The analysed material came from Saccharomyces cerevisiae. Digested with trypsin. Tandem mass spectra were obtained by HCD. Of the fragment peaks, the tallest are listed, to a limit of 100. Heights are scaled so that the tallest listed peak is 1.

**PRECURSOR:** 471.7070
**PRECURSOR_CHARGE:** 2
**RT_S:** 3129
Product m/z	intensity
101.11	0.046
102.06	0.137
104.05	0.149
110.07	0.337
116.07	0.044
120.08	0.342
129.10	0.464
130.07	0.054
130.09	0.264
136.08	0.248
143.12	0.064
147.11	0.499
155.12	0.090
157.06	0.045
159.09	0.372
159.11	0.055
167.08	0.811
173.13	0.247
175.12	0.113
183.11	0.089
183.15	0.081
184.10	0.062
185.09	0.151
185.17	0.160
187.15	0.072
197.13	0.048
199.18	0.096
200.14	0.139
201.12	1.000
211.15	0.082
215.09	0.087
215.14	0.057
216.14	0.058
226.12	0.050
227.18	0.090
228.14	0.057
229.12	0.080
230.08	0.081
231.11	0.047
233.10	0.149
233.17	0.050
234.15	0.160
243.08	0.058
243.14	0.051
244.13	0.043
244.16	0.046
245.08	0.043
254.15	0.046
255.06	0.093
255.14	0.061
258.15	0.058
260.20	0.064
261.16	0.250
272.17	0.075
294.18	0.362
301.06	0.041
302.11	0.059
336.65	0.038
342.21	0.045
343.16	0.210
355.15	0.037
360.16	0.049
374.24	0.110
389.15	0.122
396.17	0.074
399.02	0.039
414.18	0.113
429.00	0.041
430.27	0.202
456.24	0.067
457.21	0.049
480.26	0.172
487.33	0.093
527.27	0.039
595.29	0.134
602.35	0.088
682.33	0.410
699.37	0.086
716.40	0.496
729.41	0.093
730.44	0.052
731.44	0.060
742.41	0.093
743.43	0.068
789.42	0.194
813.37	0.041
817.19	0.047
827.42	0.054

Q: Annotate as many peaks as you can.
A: y1+ +K = 147.11; y2+ +F = 294.18; y3+ +W = 480.26; y4+ +D = 595.29; y5+ +S = 682.33; y6+ +M = 813.37; y1-H2O+ = 129.10; y1-NH3+ = 130.09; b2-H2O+ = 243.08; a1+ = 102.06; a2+ = 233.10; int SDW = 389.15; imm K = 101.11; imm M = 104.05; imm F = 120.08; imm W = 159.09

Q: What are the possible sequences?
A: EMSDWFK (firm)

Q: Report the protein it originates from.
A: Alanine--glyoxylate aminotransferase 1 (AGX1, P43567), residues 288 to 294.

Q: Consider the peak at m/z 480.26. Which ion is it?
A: The signal at m/z 480.26 corresponds to y3+, namely the last 3 residues (WFK), charge 1+.

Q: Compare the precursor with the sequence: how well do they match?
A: m/z (calc) = 471.7049; error = +4.4 ppm.

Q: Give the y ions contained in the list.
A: y1, y2, y3, y4, y5 and y6.